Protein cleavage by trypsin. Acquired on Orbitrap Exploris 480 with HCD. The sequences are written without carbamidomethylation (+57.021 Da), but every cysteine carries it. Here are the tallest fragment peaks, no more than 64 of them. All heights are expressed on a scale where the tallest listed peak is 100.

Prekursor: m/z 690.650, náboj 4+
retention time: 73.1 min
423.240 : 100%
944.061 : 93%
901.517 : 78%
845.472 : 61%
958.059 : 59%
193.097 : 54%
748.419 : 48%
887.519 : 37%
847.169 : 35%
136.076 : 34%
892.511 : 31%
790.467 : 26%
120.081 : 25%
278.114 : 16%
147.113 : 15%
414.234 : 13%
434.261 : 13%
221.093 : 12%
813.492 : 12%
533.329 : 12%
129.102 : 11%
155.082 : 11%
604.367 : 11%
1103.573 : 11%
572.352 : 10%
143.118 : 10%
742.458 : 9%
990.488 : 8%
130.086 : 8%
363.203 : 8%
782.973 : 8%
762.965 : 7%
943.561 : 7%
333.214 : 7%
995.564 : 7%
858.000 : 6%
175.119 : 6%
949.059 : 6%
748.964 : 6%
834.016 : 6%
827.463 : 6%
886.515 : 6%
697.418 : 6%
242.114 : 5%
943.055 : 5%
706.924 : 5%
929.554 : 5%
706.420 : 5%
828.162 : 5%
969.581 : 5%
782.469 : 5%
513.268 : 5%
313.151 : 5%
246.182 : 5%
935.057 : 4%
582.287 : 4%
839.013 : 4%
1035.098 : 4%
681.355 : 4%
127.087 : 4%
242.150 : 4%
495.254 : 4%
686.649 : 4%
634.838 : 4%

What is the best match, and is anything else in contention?
#1 GYGITLGNSLRRILLSSLPGSAVTSVK 99%

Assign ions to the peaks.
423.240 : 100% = y9++
944.061 : 93% = unknown
901.517 : 78% = b17++
845.472 : 61% = y9+
958.059 : 59% = b18++
193.097 : 54% = a2+
748.419 : 48% = y8+
887.519 : 37% = unknown
847.169 : 35% = y25+++
136.076 : 34% = Y immonium
892.511 : 31% = b17-H2O++
790.467 : 26% = y23+++
120.081 : 25% = unknown
278.114 : 16% = b3+
147.113 : 15% = y1+
414.234 : 13% = y9-H2O++
434.261 : 13% = y4+
221.093 : 12% = b2+
813.492 : 12% = unknown
533.329 : 12% = y5+
129.102 : 11% = y1-H2O+
155.082 : 11% = internal-PG
604.367 : 11% = y6+
1103.573 : 11% = unknown
572.352 : 10% = unknown
143.118 : 10% = unknown
742.458 : 9% = unknown
990.488 : 8% = unknown
130.086 : 8% = y1-NH3+
363.203 : 8% = unknown
782.973 : 8% = unknown
762.965 : 7% = unknown
943.561 : 7% = unknown
333.214 : 7% = y3+
995.564 : 7% = unknown
858.000 : 6% = b16++
175.119 : 6% = unknown
949.059 : 6% = b18-H2O++
748.964 : 6% = unknown
834.016 : 6% = unknown
827.463 : 6% = y9-H2O+
886.515 : 6% = unknown
697.418 : 6% = unknown
242.114 : 5% = internal-PGS
943.055 : 5% = unknown
706.924 : 5% = unknown
929.554 : 5% = unknown
706.420 : 5% = unknown
828.162 : 5% = y24+++
969.581 : 5% = unknown
782.469 : 5% = unknown
513.268 : 5% = internal-PGSAVT
313.151 : 5% = internal-PGSA
246.182 : 5% = y2+
935.057 : 4% = unknown
582.287 : 4% = unknown
839.013 : 4% = unknown
1035.098 : 4% = b20++
681.355 : 4% = unknown
127.087 : 4% = internal-PG-CO
242.150 : 4% = unknown
495.254 : 4% = unknown
686.649 : 4% = unknown
634.838 : 4% = unknown